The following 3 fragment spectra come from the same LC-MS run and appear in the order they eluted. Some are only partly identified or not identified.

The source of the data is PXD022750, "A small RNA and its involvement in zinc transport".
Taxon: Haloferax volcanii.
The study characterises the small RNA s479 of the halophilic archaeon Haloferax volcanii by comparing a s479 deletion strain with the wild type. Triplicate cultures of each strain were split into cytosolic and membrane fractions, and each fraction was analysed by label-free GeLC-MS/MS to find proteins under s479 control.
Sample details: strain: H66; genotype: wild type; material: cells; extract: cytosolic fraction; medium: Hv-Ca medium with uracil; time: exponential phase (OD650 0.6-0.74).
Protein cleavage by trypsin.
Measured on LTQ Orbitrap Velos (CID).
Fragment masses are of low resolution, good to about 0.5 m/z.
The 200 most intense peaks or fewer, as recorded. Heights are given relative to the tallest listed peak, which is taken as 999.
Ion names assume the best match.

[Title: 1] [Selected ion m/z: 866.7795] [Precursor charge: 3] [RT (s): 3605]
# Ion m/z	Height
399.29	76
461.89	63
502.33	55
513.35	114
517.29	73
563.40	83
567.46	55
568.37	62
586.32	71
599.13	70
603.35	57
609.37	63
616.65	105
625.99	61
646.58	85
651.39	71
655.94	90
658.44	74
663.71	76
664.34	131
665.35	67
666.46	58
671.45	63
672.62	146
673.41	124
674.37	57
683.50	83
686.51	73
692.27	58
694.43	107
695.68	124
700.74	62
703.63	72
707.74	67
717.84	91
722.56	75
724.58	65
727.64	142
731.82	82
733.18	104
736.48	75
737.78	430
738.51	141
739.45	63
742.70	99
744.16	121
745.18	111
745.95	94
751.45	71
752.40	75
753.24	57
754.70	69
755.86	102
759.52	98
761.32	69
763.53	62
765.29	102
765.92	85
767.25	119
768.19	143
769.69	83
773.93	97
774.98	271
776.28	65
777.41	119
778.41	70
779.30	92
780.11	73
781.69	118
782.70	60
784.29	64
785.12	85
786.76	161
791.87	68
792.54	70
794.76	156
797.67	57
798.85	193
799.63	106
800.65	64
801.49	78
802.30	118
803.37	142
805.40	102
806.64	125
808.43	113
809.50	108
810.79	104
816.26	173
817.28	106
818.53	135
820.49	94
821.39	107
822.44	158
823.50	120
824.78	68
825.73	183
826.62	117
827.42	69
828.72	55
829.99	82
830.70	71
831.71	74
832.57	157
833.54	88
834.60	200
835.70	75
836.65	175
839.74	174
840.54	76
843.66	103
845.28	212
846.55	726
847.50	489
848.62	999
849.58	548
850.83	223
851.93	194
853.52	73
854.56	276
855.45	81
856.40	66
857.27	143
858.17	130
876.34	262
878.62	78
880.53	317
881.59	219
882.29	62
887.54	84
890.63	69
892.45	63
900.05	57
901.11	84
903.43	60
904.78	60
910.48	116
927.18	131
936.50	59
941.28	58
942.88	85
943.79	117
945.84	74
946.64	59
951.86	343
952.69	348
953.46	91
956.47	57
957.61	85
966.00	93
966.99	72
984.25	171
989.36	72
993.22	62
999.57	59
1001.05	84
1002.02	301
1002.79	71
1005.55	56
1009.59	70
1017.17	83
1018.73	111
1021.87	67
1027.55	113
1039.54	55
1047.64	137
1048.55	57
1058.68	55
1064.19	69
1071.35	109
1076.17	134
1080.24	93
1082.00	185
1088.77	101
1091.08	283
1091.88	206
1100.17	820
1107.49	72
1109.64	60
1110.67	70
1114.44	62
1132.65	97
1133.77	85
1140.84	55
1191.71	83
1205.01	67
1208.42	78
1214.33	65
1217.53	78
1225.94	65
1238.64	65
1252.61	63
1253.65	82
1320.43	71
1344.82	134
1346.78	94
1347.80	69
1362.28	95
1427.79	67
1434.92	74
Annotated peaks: 563.40 y5, 759.52 y7, 846.55 y8, 1344.82 y13, 951.86 y17²⁺, 399.29 b4, 694.43 b7, 880.53 b8, 1009.59 b9, 1252.61 b11, 847.50 y8 13C, 881.59 b8 13C
Shortlist:
1. VAEVPVVWEDQPNSTVSPVDTTVK selected as M+2	speculative, 25%
2. VAEVPVVWEDQPN[+0.9840]STVSPVDTTVK selected as M+1	speculative, 15%
3. VAEVPVVWEDQ[+0.9840]PNSTVSPVDTTVK selected as M+1	speculative, 10%
Either deamidation, or the instrument picked a heavier isotope.

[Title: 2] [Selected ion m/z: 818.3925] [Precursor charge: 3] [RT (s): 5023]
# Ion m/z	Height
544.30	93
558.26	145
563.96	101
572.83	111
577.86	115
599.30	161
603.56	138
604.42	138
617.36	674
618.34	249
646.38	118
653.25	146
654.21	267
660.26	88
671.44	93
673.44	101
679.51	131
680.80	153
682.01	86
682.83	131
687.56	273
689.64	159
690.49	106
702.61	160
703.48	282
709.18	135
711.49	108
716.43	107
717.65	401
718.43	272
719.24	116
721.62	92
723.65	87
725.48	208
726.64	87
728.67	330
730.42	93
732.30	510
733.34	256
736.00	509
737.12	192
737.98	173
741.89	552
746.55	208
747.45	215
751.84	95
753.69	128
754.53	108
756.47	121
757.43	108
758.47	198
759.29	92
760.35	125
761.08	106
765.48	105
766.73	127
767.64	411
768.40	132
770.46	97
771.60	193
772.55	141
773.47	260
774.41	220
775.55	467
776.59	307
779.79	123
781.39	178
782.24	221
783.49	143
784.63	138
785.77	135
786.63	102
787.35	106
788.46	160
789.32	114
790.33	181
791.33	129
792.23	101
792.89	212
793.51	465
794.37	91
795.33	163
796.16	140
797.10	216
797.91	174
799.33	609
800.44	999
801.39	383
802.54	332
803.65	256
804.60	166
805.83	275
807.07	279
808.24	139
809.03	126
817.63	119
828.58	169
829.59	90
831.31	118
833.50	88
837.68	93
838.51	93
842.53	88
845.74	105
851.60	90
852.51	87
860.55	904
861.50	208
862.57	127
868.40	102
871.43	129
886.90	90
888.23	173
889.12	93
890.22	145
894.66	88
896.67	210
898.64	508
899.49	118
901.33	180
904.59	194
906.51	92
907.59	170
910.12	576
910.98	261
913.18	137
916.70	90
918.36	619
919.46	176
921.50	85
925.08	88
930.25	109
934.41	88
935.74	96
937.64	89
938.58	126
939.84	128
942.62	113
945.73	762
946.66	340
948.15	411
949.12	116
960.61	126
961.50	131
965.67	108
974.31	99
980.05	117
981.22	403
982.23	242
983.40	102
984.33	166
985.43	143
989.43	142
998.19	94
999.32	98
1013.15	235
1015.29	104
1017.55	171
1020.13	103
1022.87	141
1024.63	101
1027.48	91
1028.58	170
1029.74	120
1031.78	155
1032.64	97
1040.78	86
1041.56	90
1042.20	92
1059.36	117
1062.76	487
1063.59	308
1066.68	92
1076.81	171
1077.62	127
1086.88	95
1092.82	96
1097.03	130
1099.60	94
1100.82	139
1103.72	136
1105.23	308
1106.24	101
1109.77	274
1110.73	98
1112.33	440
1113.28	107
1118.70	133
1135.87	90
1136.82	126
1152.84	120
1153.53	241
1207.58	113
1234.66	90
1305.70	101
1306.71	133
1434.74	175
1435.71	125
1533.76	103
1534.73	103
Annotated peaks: 617.36 y6, 732.30 y7, 918.36 y9, 1017.55 y10, 1112.33 y21²⁺, 717.65 b13²⁺, 1533.76 b14, 767.64 b14²⁺, 860.55 b16²⁺, 618.34 y6 13C, 733.34 y7 13C, 919.46 y9 13C, 1534.73 b14 13C
Shortlist:
1. DLPAFDLEDAFEAVVSDPNTASK selected as M+2	firm, 99%
Intensity explained: 14%
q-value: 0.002
From protein: Phosphoribosylformylglycinamidine synthase subunit PurL (purL, A0A558GFG7)
Protein positions: 374-396
Taxon: Haloferax volcanii
Order taken from the database: D1-L2, P3-A13, V15-S16, P18-K23

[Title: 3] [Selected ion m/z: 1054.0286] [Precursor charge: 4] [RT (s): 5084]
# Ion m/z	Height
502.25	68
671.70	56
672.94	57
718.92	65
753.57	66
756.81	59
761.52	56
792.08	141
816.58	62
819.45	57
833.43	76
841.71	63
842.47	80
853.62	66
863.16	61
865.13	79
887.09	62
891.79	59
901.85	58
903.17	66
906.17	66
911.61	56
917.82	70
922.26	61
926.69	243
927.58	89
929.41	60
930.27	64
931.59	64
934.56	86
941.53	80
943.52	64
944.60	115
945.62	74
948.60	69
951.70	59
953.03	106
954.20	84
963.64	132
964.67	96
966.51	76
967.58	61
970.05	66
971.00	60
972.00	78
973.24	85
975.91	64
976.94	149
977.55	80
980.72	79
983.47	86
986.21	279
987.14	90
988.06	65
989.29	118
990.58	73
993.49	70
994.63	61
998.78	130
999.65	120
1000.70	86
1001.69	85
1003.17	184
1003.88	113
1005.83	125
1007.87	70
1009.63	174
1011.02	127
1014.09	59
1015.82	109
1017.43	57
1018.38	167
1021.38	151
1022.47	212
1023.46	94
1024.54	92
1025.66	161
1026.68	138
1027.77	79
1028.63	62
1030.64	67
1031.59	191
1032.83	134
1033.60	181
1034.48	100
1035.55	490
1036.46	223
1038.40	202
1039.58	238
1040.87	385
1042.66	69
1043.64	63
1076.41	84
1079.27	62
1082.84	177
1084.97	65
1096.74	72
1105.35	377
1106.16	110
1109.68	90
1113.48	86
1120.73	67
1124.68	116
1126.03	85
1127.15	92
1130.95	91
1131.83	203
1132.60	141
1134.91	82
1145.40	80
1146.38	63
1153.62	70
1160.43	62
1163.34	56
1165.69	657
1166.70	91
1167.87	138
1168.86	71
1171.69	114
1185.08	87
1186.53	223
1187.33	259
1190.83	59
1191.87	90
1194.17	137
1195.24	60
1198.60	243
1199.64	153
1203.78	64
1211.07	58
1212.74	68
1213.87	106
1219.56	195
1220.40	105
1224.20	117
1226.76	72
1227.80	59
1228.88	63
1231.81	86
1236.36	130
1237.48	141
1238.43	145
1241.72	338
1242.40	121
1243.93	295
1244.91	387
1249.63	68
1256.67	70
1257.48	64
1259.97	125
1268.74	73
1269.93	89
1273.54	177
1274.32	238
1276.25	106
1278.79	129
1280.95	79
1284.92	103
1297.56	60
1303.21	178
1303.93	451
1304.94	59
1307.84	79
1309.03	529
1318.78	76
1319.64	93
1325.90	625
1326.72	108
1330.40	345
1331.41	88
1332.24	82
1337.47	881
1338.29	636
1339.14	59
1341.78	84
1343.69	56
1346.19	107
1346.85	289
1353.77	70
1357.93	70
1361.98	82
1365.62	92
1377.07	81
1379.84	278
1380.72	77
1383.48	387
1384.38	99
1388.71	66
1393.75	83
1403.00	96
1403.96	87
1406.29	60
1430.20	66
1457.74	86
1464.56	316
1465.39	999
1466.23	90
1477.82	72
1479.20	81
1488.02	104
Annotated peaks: 502.25 y4, 1022.47 y8, 1187.33 y21²⁺, 1243.93 y22²⁺, 943.52 b10, 1224.20 b24²⁺, 1330.40 b26²⁺, 1379.84 b27²⁺, 1488.02 b29²⁺, 1309.03 b37³⁺, 1237.48 y10 or b35³⁺, 1023.46 y8 13C
Shortlist:
1. DTVAGVVDGELVDKETPLHDGADLVIVTDQSDEYLDVLR selected as M+2	speculative, 30%